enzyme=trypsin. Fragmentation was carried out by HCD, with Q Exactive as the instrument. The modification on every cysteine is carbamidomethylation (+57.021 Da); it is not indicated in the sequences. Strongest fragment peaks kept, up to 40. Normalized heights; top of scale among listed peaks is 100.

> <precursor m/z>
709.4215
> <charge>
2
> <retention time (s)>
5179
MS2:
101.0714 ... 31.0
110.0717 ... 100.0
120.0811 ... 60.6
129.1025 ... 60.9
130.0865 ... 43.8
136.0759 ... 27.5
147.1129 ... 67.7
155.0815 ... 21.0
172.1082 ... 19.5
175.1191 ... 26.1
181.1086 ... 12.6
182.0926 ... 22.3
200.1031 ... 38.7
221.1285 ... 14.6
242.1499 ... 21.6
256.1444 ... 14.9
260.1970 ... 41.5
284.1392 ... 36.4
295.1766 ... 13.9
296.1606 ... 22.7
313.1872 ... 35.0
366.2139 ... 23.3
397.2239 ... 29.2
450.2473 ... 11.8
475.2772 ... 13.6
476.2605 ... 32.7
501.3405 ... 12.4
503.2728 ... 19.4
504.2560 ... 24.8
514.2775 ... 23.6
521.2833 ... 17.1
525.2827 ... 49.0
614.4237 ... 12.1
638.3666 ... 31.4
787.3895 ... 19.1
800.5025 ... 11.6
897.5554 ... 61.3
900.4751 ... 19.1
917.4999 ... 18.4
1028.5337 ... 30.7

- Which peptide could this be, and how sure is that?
  - QALAHPWLQILK (99%)

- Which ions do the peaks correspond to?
  101.07 a1
110.07 imm H
129.10 y1-H2O
130.09 y1-NH3
147.11 y1
172.11 a2
182.09 b2-H2O
200.10 b2
242.15 LQ internal
256.14 PW-CO internal
260.20 y2
284.14 PW internal
295.18 b3-H2O
296.16 b3-NH3
313.19 b3
366.21 b4-H2O
397.22 PWL internal
450.25 b8-H2O(2+)
501.34 y4
503.27 b5-H2O
504.26 b5-NH3
514.28 b9-H2O(2+)
521.28 b5
525.28 PWLQ internal
614.42 y5
638.37 PWLQI internal
787.39 b7-NH3
800.50 y6
897.56 y7
900.48 b8-NH3
917.50 b8
1028.53 b9-NH3

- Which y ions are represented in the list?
  y1, y2, y4, y5, y6 and y7.

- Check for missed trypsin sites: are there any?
  No missed sites.

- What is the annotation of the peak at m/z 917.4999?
  That's b8 at m/z 917.4999, in other words the first 8 residues (QALAHPWL), charge 1+.

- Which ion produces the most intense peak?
  The ion imm H gives the peak at m/z 110.0717; it corresponds to the immonium ion of histidine.